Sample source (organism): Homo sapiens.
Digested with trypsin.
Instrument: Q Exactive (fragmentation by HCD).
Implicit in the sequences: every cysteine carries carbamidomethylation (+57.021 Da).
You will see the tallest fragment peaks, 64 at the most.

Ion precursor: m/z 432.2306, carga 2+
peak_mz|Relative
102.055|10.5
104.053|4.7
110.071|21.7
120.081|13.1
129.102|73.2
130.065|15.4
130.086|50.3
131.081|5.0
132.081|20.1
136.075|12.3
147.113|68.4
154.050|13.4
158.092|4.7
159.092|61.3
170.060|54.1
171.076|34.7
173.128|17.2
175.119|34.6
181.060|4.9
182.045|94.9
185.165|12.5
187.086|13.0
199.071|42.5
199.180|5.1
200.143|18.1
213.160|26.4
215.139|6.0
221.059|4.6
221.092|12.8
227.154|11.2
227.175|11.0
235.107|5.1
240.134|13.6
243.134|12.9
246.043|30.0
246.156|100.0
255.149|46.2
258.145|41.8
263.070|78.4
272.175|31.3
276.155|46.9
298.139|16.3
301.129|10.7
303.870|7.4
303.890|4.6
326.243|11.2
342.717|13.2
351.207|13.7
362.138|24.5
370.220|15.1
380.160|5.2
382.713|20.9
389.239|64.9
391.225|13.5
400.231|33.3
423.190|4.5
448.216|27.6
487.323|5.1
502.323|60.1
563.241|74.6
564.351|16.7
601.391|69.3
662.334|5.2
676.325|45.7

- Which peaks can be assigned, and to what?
  y1 147.113, y2 276.155, y3 389.239, y4 502.323, y5 601.391, b2 263.070, b3 362.138, y1-18 129.102, y1-17 130.086, y2-18 258.145, b2-64 199.071, b3-64 298.139, p-64^2+ 400.231, internal VIL 326.243, E immonium 102.055, M immonium 104.053

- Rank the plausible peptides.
  DM(+15.99)VILEK
Match confidence: 95%

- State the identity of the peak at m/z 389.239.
  You are looking at y3 at m/z 389.239, which corresponds to the last 3 residues (LEK), charge 1+.

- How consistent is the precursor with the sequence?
  Referenced to the computed m/z of 432.2308, the error is -0.4 ppm.

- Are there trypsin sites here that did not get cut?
  Missed cleavages: none.

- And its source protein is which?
  Coiled-coil domain-containing protein 90B, mitochondrial (CCDC90B, Q9GZT6), residues 125 to 131 (shared; other genes: 1).